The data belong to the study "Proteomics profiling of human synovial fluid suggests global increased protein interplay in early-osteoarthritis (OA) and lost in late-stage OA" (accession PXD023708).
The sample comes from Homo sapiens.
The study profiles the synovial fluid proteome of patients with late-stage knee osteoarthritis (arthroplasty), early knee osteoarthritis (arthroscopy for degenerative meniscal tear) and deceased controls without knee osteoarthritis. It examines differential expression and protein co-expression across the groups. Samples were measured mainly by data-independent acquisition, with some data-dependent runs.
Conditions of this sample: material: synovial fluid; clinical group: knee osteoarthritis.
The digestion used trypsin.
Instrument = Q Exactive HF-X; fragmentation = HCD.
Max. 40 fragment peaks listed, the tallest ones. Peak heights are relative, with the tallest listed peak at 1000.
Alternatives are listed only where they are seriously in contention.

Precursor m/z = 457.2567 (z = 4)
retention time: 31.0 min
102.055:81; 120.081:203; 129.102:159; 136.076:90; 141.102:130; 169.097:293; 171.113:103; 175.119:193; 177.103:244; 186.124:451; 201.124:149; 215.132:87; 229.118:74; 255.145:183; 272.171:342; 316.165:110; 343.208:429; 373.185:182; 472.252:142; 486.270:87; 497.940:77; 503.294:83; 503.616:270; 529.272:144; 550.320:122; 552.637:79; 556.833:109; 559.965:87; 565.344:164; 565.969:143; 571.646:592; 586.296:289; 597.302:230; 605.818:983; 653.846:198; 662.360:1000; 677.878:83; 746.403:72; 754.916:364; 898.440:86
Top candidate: IGFK[+57.0215]LGVRPSQGGEAPR
Probability: 85%
Alternatives: something else (15%)
PTMs: carbamidomethylation on K4
Molecular formula: C80H132N26O23
Theoretical neutral mass: 1824.9959 Da
Precursor mass error: +1.0 ppm
Intensity explained: 76%
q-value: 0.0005
Protein's organism: Homo sapiens
Neutral mass: 1824.998 Da
Order not shown by the fragments: G6-R8, P9-S10
Peak assignments:
102.055	imm. E
120.081	imm. F
141.102	internal AP-CO
169.097	internal AP
171.113	b2
175.119	y1
255.145	y2-NH3
272.171	y2
343.208	y3
472.252	y4
486.270	b4-NH3
503.294	b4
503.616	y14+++
529.272	y5
552.637	y15+++
556.833	b10++
571.646	y16+++
586.296	y6
597.302	y12-NH3++
605.818	y12++
653.846	y13-NH3++
662.360	y13++
677.878	b13++
746.403	y14-NH3++
754.916	y14++
898.440	y9